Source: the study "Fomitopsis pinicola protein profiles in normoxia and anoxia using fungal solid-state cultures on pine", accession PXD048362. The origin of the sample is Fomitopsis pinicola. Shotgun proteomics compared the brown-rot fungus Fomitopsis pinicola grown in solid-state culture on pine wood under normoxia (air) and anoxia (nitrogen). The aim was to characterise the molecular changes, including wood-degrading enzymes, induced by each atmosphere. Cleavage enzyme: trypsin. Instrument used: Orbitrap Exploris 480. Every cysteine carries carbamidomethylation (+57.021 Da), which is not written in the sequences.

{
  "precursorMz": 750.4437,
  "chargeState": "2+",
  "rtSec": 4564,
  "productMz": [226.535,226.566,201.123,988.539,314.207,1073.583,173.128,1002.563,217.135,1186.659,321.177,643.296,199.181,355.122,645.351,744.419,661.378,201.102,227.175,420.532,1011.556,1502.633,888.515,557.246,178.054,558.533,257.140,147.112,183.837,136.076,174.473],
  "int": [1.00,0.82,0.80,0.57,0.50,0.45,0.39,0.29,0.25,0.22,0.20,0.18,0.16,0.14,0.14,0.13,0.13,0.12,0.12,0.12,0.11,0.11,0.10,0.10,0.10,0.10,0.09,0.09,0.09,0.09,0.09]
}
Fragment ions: 147.112 = y1 | 173.128 = a2 | 199.181 = II-CO internal | 201.123 = b2 | 227.175 = II internal | 314.207 = b3 | 321.177 = y3 | 661.378 = y6 | 888.515 = y8 | 1002.563 = y9 | 1073.583 = y10 | 1186.659 = y11
Rank 1: SIILANNINLLSSK (almost certain, 99%)
Modifications: none
Calculated mass: 1498.8719 Da
Mass error: +0.6 ppm
Intensity explained: 44%
Bonds covered: 8 of 13
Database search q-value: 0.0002
Precursor neutral mass: 1498.873 Da
Order not fixed by the main ion series: S1-I2, N7-I8, N9-L11